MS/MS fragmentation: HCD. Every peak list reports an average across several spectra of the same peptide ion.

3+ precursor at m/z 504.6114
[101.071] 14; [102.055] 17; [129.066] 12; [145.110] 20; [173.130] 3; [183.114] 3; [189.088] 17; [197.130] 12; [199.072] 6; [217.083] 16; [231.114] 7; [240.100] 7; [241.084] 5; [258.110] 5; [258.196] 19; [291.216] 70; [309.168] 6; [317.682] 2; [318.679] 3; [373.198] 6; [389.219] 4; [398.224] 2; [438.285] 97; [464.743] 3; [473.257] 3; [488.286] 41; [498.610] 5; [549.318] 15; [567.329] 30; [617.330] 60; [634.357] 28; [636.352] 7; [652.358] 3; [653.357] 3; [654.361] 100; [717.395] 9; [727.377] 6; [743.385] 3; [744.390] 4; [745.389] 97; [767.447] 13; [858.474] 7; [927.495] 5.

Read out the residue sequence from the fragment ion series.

For precursor m/z 504.6114 and charge 3+: neutral mass 1510.812 Da.

With water plus a proton (19.018) as the starting point, the y ladder from the C-terminus reads:
y1 291.216: +272.198 = K(+144.10)
y2 438.285: +147.069 = F
y3 567.329: +129.044 = E
y4 654.361: +87.032 = S
y5 767.447: +113.086 = L/I
Spacing between the final y ion and MH+: 744.37 = a gap (residues unknown)

b ions read from the N-terminal end; the starting point is a proton (1.007):
b1 258.196: +257.189 = L/I with the terminal +144.10
b3 488.286: +230.090 = a gap consistent with E + T, or M + V
b4 617.330: +129.044 = E
b5 745.389: +128.059 = Q
b6 858.474: +113.085 = L/I

Result: [+144.1021]-L(230.090 Da)EQLSEFK[+144.1021], incomplete where a mass is shown. I and L are not distinguished.

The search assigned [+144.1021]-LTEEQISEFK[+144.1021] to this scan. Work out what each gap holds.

The gap of 230.090 is TE, calculated 230.090.
Calculated mass 1510.812 Da; observed 1510.812 Da.

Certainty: 99%
Ion assignments: 654.361 -> y_4 | 438.285 -> y_2 | 745.389 -> b_5 | 291.216 -> y_1 | 617.330 -> b_4 | 488.286 -> b_3 | 567.329 -> y_3 | 145.110 -> intact tag | 258.196 -> b_1 | 102.055 -> immonium E | 189.088 -> internal SE-CO | 217.083 -> internal SE | 549.318 -> y_3-H2O | 101.071 -> immonium Q | 767.447 -> y_5 | 717.395 -> a_5 | 240.100 -> internal EQ-H2O | 858.474 -> b_6 | 636.352 -> y_4-H2O | 727.377 -> b_5-H2O | 199.072 -> internal SE-H2O | 498.610 -> prec-H2O+++ | 258.110 -> internal EQ | 927.495 -> b_7-H2O | 318.679 -> y_4-H2O++